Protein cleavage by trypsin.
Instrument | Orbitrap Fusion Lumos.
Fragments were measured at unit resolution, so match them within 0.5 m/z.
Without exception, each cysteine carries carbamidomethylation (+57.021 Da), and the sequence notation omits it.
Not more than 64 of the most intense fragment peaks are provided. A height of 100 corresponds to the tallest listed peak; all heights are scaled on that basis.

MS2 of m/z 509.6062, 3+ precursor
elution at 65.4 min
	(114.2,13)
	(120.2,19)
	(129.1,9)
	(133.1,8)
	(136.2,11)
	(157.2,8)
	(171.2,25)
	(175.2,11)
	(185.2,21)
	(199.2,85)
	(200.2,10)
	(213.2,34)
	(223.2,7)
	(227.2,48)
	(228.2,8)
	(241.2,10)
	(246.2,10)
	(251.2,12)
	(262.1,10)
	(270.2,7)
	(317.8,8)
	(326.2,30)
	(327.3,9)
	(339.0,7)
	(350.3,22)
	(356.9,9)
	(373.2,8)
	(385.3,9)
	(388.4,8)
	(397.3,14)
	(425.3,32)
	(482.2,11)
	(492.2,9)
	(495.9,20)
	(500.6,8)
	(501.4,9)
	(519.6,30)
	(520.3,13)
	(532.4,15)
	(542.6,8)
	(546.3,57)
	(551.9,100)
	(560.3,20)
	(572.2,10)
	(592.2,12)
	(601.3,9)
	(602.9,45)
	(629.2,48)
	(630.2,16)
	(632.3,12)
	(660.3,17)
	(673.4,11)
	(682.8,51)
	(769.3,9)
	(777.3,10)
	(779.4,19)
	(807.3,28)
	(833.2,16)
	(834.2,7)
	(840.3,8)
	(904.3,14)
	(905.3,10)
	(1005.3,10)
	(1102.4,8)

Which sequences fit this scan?
1. LIVVPTAGM[Oxidation]GFYSR [99%]

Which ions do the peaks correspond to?
551.9 y10^2 or b11^2
199.2 a2
629.2 y5
227.2 b2
213.2 y3^2 or b4^2
425.3 y3 or b4
326.2 b3
120.2 immonium F
833.2 y7
630.2 y5 iso1
397.3 a4
904.3 y8
175.2 y1
136.2 immonium Y
905.3 y8 iso1
572.2 y4
1005.3 y9
262.1 y2
601.3 y11^2
157.2 y1-18
339.0 b7-18^2
834.2 y7 iso1

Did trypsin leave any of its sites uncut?
None were missed.

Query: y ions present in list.
y1, y2, y4, y5, y7, y8, y9 and y11.

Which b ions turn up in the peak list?
b2 and b3.

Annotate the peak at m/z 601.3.
What appears at m/z 601.3 is y11^2, namely the last 11 residues (VPTAGMGFYSR), charge 2+.